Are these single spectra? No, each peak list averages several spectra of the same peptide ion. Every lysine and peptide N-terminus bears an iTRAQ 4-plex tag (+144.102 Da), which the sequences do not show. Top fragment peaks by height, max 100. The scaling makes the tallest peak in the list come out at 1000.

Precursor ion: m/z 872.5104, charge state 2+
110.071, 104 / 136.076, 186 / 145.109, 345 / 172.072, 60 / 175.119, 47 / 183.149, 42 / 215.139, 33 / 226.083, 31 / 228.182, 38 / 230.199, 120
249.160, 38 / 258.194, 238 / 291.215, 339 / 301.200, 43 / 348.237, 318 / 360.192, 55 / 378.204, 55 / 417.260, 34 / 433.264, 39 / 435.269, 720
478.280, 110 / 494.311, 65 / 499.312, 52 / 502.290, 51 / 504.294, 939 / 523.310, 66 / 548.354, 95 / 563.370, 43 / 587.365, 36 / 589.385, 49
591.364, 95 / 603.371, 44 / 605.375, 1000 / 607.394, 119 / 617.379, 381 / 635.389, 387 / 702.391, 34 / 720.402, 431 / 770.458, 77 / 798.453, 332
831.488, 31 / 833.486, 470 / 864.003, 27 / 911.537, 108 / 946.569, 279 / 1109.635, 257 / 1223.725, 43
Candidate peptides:
#1 IYTLYIIDGISGK (secure, 99%)
Modifications: only the fixed ones
Calculated mass: 1743.0062 Da
Explained intensity: 88%
Bonds covered: 10 of 12
Residues whose order the peaks leave open: Y2-L4
What each peak is: 136.076 [Imm-Y], 145.109 [intact tag], 215.139 [int TL], 230.199 [a1], 258.194 [b1], 291.215 [y1], 348.237 [y2], 360.192 [int YTL-H2O], 378.204 [int YTL], 417.260 [y3-H2O], 435.269 [y3], 494.311 [a3], 504.294 [b3-H2O], 548.354 [y4], 587.365 [y5-H2O], 605.375 [y5], 607.394 [a4], 617.379 [b4-H2O], 635.389 [b4], 702.391 [y6-H2O], 720.402 [y6], 770.458 [a5], 798.453 [b5], 833.486 [y7], 864.003 [prec-NH3^2+], 911.537 [b6], 946.569 [y8], 1109.635 [y9]

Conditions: Sample source (organism): Plasmodium falciparum. Fragmented using HCD.